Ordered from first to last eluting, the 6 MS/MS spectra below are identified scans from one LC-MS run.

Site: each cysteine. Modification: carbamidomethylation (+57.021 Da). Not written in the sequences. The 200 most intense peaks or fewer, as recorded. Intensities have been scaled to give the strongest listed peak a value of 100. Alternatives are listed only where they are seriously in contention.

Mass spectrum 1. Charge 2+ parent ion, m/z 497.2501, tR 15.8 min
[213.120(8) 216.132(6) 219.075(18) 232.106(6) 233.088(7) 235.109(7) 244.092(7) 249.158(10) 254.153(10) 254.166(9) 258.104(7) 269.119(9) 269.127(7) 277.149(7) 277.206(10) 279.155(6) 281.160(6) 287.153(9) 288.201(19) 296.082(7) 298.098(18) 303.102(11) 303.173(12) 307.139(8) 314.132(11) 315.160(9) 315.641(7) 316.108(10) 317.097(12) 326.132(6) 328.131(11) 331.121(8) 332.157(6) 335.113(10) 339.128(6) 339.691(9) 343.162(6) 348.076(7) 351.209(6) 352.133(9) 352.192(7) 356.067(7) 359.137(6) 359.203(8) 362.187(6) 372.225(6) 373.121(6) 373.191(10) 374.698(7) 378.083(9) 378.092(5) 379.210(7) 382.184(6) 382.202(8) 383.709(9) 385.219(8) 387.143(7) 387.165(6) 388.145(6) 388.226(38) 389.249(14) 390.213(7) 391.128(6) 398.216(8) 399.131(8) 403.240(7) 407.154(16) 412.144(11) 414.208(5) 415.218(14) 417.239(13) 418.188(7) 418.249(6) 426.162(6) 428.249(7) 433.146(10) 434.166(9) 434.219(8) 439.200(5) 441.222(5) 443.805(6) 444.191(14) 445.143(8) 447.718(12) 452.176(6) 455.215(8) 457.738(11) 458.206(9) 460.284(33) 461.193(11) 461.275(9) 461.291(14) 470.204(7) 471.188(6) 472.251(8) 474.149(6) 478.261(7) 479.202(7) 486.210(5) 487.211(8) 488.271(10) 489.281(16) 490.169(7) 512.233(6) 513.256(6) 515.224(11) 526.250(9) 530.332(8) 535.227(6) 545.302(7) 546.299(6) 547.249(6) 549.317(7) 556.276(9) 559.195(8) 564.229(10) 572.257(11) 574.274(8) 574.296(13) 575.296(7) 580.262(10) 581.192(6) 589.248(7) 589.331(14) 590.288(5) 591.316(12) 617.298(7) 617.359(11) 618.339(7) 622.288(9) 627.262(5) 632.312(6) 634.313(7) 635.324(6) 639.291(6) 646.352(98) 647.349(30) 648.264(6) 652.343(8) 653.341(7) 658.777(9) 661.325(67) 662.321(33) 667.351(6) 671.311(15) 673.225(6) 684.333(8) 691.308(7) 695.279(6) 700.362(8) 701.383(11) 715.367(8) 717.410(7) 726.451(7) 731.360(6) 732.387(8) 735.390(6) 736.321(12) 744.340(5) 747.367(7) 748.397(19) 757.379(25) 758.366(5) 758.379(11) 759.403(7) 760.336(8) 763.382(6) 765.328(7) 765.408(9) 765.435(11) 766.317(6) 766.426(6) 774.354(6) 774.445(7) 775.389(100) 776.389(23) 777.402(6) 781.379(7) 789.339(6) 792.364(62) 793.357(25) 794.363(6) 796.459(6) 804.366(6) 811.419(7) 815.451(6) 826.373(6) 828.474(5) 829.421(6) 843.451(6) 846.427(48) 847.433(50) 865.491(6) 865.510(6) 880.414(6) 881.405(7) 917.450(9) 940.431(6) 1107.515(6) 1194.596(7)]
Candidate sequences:
- FAEGEATLR [very high]
Precursor mass error: -7.1 ppm
Explained intensity: 23%
Residues whose order the peaks leave open: L8-R9
Annotation:
* 288.201 = y2
* 315.160 = y6-NH3++
* 372.225 = y3-NH3
* 387.165 = b4-H2O
* 389.249 = y3
* 415.218 = int. EATL
* 460.284 = y4
* 461.291 = y4 13C
* 589.331 = y5
* 646.352 = y6
* 757.379 = y7-H2O
* 758.366 = y7-NH3
* 758.379 = y7-H2O 13C
* 775.389 = y7
* 776.389 = y7 13C
* 846.427 = y8
* 847.433 = y8 13C

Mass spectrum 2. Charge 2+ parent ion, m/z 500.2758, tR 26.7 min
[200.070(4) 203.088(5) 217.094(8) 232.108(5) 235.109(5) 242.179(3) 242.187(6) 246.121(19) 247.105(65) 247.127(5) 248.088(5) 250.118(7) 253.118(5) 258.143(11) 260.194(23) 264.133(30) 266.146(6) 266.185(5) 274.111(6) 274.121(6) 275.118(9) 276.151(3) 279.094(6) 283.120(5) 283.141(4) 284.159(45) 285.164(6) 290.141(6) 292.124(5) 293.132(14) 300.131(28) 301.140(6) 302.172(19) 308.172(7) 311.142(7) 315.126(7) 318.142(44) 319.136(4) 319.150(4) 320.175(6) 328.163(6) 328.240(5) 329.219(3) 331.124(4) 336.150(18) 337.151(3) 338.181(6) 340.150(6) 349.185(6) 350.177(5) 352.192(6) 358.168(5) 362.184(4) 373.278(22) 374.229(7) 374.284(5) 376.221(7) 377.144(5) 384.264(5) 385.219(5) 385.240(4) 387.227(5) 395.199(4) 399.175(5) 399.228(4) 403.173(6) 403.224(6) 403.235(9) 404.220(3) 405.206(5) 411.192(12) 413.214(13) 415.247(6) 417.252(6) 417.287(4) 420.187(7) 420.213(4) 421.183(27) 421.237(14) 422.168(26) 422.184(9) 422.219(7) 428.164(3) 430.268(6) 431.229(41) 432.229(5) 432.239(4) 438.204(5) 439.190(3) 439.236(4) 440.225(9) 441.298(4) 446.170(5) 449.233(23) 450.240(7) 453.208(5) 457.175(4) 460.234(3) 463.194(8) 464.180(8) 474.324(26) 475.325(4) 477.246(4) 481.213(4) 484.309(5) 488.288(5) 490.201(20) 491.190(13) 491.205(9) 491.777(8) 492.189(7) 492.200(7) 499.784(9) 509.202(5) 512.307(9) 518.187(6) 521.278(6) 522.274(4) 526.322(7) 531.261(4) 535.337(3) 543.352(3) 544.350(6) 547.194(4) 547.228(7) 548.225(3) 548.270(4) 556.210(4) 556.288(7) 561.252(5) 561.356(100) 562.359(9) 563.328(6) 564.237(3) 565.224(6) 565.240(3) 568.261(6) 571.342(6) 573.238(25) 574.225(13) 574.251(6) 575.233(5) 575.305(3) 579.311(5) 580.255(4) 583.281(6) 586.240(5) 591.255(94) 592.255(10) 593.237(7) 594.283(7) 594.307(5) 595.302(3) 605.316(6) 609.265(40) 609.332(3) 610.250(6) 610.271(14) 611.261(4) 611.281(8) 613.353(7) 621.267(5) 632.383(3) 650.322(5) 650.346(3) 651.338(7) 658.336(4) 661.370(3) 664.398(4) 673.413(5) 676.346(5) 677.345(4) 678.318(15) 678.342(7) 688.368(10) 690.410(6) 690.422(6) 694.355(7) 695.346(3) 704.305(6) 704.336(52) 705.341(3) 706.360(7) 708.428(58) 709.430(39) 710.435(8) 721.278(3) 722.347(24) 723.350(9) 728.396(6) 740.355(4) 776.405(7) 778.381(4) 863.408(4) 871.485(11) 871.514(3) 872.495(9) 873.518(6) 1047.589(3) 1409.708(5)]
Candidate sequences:
- QYFSTLIK [very high]
Precursor mass error: -6.6 ppm
Explained intensity: 32%
Residues whose order the peaks leave open: I7-K8
Annotation:
* 242.187 = y2-H2O
* 260.194 = y2
* 264.133 = a2
* 292.124 = b2
* 318.142 = int. FST-H2O
* 336.150 = int. FST
* 337.151 = int. FST 13C
* 373.278 = y3
* 374.284 = y3 13C
* 421.183 = b3-H2O
* 422.168 = b3-NH3
* 422.184 = b3-H2O 13C
* 439.190 = b3
* 449.233 = int. FSTL
* 450.240 = int. FSTL 13C
* 474.324 = y4
* 475.325 = y4 13C
* 509.202 = b4-NH3
* 543.352 = y5-H2O
* 561.356 = y5
* 562.359 = y5 13C
* 609.265 = b5-H2O
* 610.250 = b5-NH3
* 610.271 = b5-H2O 13C
* 690.410 = y6-H2O
* 708.428 = y6
* 709.430 = y6 13C
* 710.435 = y6 13C2
* 722.347 = b6-H2O
* 723.350 = b6-H2O 13C
* 740.355 = b6
* 871.485 = y7
* 872.495 = y7 13C

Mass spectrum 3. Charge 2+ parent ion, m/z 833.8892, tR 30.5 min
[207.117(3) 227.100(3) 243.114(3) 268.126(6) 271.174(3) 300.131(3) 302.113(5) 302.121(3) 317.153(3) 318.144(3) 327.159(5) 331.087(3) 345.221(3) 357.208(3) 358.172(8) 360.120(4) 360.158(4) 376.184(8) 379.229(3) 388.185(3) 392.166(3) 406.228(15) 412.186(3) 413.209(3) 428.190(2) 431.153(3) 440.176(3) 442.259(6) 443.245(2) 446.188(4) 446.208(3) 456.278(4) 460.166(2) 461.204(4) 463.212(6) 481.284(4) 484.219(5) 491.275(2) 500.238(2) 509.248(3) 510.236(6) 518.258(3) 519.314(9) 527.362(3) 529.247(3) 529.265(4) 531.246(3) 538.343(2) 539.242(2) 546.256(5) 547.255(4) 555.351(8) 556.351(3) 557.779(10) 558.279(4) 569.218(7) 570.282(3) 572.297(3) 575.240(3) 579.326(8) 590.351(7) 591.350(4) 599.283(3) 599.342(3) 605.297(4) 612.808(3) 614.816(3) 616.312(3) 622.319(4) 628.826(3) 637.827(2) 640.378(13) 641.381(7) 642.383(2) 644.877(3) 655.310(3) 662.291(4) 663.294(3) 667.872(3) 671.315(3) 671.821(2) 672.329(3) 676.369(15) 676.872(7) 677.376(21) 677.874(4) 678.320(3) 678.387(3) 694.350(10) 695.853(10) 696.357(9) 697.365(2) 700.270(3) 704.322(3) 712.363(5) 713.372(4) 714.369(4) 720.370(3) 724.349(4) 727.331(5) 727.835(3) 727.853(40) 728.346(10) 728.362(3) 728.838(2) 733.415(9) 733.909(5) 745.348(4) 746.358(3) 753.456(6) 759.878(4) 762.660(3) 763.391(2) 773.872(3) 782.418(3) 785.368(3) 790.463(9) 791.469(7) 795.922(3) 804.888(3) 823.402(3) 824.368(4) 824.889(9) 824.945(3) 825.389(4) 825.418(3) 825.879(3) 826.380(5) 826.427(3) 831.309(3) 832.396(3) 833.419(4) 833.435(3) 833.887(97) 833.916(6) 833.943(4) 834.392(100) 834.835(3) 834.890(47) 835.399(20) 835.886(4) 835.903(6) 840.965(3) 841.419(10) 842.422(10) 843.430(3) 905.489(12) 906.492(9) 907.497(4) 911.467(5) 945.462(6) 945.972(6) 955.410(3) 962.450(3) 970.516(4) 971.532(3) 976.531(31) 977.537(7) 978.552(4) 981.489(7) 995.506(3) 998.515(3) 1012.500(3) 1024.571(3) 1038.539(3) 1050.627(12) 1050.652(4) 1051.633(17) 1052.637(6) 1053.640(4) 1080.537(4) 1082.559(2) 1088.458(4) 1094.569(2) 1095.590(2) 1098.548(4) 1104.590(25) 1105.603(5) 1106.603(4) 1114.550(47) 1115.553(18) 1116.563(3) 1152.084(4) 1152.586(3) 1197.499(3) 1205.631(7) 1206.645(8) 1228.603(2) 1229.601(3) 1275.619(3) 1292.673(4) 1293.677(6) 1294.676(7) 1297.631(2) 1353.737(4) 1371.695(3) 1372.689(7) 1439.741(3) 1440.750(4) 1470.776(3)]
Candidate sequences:
- [-17.0265]-QVDNEEKFDFSGLR [high]
Precursor mass error: +0.2 ppm
Explained intensity: 26%
Residues whose order the peaks leave open: Q1-D3, E6-K7, F10-S11, G12-R14
Annotation:
* 271.174 = y2-NH3
* 345.221 = y3
* 440.176 = b4
* 569.218 = b5
* 579.326 = y5
* 605.297 = y10-H2O++
* 671.315 = y11++
* 671.821 = y11++ 13C
* 694.350 = y6
* 823.402 = y7-H2O
* 824.889 = precursor-H2O++
* 825.389 = precursor-H2O++ 13C
* 833.887 = precursor++
* 834.392 = precursor++ 13C
* 834.890 = precursor++ 13C2
* 841.419 = y7
* 842.422 = y7 13C
* 843.430 = y7 13C2
* 955.410 = b8-H2O
* 1080.537 = y9-H2O
* 1088.458 = b9
* 1098.548 = y9
Apparently also in the isolation window: EVFSTQADLSAITGTK (2+, m/z 834.43): b3 376.184, y4 406.228, y5 519.314, y6 590.351, y8 790.463, y9 905.489, y10 976.531, y11 1104.590, y12 1205.631, y13 1292.673, y14 1439.741

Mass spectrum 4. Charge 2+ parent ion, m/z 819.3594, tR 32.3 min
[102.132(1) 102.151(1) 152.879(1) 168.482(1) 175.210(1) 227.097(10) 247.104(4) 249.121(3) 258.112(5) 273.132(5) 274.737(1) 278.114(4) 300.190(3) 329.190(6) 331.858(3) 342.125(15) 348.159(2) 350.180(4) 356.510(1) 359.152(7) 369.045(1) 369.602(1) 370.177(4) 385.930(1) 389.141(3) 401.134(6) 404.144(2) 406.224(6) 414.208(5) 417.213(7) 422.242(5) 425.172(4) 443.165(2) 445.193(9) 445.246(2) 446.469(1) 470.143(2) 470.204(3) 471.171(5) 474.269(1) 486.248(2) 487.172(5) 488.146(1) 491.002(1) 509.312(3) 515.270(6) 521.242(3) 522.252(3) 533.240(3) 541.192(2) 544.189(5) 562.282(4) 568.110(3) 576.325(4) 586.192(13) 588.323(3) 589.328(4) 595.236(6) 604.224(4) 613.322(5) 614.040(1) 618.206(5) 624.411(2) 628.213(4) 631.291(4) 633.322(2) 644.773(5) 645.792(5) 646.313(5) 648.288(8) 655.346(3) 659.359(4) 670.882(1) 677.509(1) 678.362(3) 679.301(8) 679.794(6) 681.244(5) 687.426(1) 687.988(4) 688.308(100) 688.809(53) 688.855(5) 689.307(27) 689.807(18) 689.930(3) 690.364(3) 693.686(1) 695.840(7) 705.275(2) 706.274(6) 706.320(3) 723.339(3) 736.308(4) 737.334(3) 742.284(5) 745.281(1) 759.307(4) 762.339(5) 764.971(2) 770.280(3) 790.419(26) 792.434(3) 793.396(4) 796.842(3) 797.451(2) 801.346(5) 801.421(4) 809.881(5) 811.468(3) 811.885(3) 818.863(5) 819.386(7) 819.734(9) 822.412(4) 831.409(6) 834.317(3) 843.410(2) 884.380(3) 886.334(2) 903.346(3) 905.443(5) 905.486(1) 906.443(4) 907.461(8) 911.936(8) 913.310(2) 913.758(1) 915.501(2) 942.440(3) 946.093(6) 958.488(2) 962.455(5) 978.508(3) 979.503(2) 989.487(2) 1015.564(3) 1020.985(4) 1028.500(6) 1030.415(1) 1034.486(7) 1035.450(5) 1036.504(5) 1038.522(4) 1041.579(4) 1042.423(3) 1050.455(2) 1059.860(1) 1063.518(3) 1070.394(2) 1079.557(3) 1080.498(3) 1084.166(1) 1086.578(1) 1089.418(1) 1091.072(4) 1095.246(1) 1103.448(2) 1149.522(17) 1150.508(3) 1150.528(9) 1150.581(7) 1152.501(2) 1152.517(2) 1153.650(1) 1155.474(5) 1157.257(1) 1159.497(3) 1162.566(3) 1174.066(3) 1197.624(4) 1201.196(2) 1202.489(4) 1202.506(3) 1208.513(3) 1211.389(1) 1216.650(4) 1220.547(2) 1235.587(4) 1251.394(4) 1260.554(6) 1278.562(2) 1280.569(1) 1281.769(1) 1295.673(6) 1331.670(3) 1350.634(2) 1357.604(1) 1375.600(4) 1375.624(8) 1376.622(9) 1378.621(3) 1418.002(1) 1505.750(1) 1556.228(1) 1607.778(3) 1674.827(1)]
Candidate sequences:
- DFPEDEDTTNWLR [very high]
Precursor mass error: +2.3 ppm
Explained intensity: 35%
Residues whose order the peaks leave open: D1-F2, N10-R13
Annotation:
* 471.171 = int. PEDE
* 588.323 = y4
* 604.224 = b5
* 679.301 = y11-H2O++
* 679.794 = y11-NH3++
* 688.308 = y11++
* 688.809 = y11++ 13C
* 689.307 = y11++ 13C2
* 689.807 = y11++ 13C3
* 790.419 = y6
* 905.443 = y7
* 906.443 = y7 13C
* 1034.486 = y8
* 1149.522 = y9
* 1150.528 = y9 13C
* 1260.554 = y10-H2O
* 1278.562 = y10
* 1357.604 = y11-H2O
* 1375.624 = y11
* 1376.622 = y11 13C

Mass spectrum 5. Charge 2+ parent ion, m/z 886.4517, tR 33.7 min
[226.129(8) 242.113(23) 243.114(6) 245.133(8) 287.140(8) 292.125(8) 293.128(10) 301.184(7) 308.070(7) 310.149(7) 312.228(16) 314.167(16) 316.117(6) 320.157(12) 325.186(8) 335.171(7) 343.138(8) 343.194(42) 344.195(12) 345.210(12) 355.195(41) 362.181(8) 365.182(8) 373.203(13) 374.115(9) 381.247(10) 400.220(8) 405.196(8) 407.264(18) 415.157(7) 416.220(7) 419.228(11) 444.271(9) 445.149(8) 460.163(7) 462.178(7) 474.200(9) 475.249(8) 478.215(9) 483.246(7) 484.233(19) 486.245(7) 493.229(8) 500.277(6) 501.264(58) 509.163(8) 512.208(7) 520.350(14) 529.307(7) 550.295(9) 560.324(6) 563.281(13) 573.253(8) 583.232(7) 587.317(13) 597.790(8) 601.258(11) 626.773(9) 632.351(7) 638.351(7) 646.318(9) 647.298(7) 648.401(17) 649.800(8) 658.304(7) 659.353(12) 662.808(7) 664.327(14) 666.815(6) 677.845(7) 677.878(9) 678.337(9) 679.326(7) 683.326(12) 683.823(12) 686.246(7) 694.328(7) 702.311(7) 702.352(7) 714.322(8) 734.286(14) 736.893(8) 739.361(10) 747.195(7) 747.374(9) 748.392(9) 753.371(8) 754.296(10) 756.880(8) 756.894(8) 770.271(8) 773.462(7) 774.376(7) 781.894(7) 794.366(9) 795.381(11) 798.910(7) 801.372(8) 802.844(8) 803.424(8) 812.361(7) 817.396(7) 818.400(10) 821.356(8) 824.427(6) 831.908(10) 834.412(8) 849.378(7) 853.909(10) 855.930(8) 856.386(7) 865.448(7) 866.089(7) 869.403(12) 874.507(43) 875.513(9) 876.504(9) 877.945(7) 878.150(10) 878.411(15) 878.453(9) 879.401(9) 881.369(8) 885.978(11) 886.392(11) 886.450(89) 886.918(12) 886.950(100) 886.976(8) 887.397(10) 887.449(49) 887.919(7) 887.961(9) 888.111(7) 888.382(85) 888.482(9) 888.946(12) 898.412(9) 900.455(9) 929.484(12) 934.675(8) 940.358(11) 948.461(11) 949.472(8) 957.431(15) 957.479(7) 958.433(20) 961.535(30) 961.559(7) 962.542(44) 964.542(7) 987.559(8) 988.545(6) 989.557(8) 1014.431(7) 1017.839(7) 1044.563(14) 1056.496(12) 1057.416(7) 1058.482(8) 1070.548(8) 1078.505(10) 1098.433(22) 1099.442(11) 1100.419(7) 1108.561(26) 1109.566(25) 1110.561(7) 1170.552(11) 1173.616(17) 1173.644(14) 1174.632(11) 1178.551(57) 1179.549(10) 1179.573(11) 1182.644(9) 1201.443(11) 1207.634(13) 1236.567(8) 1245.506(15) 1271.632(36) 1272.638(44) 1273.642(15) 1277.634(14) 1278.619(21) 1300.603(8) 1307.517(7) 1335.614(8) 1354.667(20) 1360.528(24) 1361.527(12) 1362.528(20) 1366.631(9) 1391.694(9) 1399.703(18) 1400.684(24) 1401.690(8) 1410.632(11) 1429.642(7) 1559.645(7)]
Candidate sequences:
- TGTLQYM[+15.9949]SPEQLFLK [very high]
Precursor mass error: +1.5 ppm
Explained intensity: 35%
Residues whose order the peaks leave open: T1-T3, P9-E10, F13-K15
Annotation:
* 242.113 = b3-H2O
* 325.186 = int. TLQ-H2O
* 343.194 = int. TLQ
* 344.195 = int. TLQ 13C
* 345.210 = a4
* 355.195 = b4-H2O
* 373.203 = b4
* 400.220 = int. GTLQ
* 407.264 = y3
* 483.246 = b5-H2O
* 484.233 = b5-NH3
* 501.264 = b5
* 520.350 = y4
* 646.318 = b6-H2O
* 647.298 = b6-NH3
* 648.401 = y5
* 664.327 = b6
* 748.392 = y12-NH3++
* 756.894 = y12++
* 798.910 = y13-NH3++
* 874.507 = y7
* 875.513 = y7 13C
* 877.945 = precursor-NH3++
* 878.453 = precursor-NH3++ 13C
* 881.369 = b8-NH3
* 886.450 = precursor++
* 886.950 = precursor++ 13C
* 887.449 = precursor++ 13C2
* 898.412 = b8
* 961.535 = y8
* 1044.563 = y9-CH4SO
* 1108.561 = y9
* 1109.566 = y9 13C
* 1110.561 = y9 13C2
* 1207.634 = y10-CH4SO
* 1271.632 = y10
* 1272.638 = y10 13C
* 1273.642 = y10 13C2
* 1399.703 = y11

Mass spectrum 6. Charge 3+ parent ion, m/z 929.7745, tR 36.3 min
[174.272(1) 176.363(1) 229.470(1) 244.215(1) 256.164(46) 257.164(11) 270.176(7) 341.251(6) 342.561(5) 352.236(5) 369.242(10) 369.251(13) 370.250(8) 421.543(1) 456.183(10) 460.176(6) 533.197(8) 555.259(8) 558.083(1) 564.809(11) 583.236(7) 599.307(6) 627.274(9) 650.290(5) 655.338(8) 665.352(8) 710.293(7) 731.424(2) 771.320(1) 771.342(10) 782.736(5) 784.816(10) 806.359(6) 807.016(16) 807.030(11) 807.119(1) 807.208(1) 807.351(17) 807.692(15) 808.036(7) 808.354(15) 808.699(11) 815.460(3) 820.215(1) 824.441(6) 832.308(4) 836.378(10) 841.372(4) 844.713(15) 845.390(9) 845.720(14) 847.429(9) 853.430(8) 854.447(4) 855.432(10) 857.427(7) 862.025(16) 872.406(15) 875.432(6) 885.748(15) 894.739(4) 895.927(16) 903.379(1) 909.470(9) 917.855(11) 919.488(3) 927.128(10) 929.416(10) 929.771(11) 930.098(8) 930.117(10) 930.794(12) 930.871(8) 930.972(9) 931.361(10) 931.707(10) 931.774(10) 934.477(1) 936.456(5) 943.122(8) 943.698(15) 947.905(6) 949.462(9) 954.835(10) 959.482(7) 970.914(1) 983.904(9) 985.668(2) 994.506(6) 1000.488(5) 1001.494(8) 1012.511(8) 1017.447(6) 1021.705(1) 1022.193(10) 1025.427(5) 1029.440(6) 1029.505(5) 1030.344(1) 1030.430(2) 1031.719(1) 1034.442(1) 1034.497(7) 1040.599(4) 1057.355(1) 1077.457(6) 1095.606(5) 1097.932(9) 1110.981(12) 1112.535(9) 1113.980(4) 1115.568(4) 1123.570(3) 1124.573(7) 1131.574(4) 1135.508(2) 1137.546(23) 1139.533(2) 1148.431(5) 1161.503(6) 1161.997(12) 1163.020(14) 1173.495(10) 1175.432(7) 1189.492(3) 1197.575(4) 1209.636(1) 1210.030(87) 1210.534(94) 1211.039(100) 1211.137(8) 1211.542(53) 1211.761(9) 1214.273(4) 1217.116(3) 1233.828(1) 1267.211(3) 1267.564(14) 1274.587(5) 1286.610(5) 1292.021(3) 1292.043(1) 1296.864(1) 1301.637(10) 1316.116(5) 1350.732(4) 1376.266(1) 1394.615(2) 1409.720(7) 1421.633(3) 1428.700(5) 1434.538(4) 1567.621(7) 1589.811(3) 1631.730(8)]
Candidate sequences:
- GVVIPTYYGNSNGAPCHFPFTFEGR [high]
Precursor mass error: +3.8 ppm
Explained intensity: 38%
Residues whose order the peaks leave open: G1-V2, G9-A14, P15-C16, P19-R25
Annotation:
* 256.164 = b3
* 341.251 = a4
* 369.251 = b4
* 836.378 = y7-NH3
* 844.713 = y22+++
* 853.430 = y7
* 929.771 = precursor+++
* 930.098 = precursor+++ 13C
* 947.905 = y17++
* 1000.488 = y8
* 1029.440 = y18++
* 1110.981 = y19++
* 1137.546 = y9
* 1161.503 = y20++
* 1161.997 = y20++ 13C
* 1210.030 = y21++
* 1210.534 = y21++ 13C
* 1211.039 = y21++ 13C2
* 1211.542 = y21++ 13C3
* 1316.116 = y23++
* 1394.615 = y11

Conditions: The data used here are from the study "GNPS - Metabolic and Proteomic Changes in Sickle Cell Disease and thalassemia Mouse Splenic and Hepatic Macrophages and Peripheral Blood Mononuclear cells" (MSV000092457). The biological source of the sample is Mus musculus. The study asks how macrophage metabolism and proteome are reprogrammed in two mouse models of beta-globin disorders: Berkeley sickle cell mice (Berk-ss) and beta-thalassemia mice (Hbbth3/+). Both are compared with background C57BL6/J mice. Spleen macrophages, liver macrophages and peripheral blood mononuclear cells were profiled by metabolomics and proteomics. Macrophages isolated from spleen and liver, plus peripheral blood mononuclear cells, from mice; metabolomic and proteomic LC-MS on a timsTOF Pro 2. Digestion of the proteins employed trypsin. Analysis was carried out on timsTOF Pro 2.